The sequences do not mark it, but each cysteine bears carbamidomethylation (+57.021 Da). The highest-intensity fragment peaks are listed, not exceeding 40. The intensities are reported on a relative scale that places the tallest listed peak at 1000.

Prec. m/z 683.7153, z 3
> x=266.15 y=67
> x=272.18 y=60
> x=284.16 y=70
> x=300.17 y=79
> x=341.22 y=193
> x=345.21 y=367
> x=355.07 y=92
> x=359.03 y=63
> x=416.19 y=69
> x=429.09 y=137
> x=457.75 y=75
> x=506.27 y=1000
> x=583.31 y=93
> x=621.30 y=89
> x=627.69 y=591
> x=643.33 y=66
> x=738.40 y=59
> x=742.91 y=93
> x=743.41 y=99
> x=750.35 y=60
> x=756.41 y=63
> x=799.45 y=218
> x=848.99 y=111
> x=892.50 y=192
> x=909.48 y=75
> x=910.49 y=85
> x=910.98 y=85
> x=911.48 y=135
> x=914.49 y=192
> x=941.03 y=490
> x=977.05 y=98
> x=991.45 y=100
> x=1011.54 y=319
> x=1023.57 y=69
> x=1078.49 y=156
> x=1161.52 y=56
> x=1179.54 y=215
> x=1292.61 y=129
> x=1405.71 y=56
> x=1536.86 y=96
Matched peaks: y3+ = 345.21; y14++ = 742.91; y15++ = 799.45; y16++ = 848.99; y17++ = 892.50; y18++ = 941.03; y18+++ = 627.69; b3+ = 266.15; internal PSV = 284.16; y14++ isotope = 743.41
Sequences that fit: {"PAPSVLANAREEVASLVPTK": "90%"}
Mods: none
Chemical formula: C90H153N25O29
Calculated mass: 2048.1266 Da
Precursor error: -1.2 ppm
Share of listed intensity explained: 36%
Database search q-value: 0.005
Taxon: Myxococcus xanthus
Measured neutral mass: 2048.124 Da
Residues whose order the peaks leave open: P1-A2, A7-V17, P18-K20

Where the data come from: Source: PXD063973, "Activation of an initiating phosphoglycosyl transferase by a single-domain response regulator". The biological source of the sample is Myxococcus xanthus DK 1622. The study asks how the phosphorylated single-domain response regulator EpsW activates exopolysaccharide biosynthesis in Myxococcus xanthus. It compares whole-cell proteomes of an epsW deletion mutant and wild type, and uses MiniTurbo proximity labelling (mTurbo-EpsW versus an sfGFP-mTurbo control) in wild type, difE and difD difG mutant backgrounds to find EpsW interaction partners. Conditions of this sample: strain: DK1622 background; material: cells. Proteins were proteolysed with trypsin. The fragmentation method was HCD, and the measurements were made on Orbitrap Exploris 480.